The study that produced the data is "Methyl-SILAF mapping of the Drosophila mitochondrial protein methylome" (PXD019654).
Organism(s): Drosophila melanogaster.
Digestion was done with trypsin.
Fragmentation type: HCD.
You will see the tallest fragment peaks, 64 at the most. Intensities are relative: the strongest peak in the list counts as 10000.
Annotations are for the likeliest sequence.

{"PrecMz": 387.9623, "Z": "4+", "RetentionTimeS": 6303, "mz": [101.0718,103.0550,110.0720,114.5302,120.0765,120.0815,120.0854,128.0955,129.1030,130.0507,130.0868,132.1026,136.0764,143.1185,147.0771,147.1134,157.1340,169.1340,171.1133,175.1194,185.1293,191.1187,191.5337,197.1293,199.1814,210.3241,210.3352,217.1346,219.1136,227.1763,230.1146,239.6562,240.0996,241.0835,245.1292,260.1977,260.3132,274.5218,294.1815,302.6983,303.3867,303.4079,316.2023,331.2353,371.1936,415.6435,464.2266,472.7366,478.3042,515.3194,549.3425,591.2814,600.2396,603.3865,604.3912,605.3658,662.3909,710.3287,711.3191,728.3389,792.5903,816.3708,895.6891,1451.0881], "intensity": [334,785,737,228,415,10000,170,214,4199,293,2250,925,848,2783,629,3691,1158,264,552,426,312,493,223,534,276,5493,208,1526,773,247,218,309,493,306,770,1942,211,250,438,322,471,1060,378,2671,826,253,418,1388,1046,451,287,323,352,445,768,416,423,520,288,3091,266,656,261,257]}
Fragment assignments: Imm-H (110.0720); Imm-F (120.0815); y1-H2O (129.1030); y1-NH3 (130.0868); y1 (147.1134); internal-AI-CO (157.1340); internal-AI (185.1293); internal-FA-CO (191.1187); internal-PF-CO (217.1346); internal-FA (219.1136); b4-NH3²⁺ (230.1146); y4²⁺ (239.6562); internal-PF (245.1292); y2 (260.1977); y3 (331.2353); y4 (478.3042); b5 (591.2814); b6-H2O (710.3287); b6-NH3 (711.3191); b6 (728.3389)
Candidate peptides:
#1 KFEADHPFVFAIK - 99%
Molecular formula: C76H109N17O18
Bonds covered: 6 of 12
Source protein: Serpin, putative (Spn43Ab, Q9U5W8)
Position in protein: 364-376
Order not shown by the fragments: K1-D5, P7-V9